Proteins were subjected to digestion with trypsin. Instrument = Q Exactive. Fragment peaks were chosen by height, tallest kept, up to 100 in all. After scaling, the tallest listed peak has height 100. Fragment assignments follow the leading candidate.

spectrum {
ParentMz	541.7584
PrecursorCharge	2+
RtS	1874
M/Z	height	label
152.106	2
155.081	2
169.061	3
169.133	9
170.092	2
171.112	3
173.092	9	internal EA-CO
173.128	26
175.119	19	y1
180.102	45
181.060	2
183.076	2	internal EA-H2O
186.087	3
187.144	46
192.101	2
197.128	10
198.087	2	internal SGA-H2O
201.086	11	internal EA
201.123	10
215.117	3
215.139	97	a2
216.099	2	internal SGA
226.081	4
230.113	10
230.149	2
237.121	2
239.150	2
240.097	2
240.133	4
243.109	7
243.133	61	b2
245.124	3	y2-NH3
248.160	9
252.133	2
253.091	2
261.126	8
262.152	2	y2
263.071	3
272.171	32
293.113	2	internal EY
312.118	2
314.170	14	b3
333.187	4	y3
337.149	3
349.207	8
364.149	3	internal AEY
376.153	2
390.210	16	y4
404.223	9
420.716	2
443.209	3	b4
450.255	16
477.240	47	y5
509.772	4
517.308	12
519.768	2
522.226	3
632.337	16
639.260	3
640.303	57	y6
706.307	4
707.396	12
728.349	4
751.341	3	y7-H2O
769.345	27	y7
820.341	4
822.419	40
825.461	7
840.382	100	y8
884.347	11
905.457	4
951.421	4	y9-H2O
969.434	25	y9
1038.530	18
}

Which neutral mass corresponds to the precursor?
First m/z − 1.00728, then × 2: 1081.502 Da.

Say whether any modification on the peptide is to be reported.
No.

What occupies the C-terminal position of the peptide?
R, that is, arginine.

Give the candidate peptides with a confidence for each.
LEAEYSGASR
P(correct): 99%

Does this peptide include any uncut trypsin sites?
The peptide contains none.

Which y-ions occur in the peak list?
y1, y2, y3, y4, y5, y6, y7, y8 and y9.

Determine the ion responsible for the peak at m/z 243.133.
At m/z 243.133 the ion is b2, which denotes the first 2 residues (LE), charge 1+.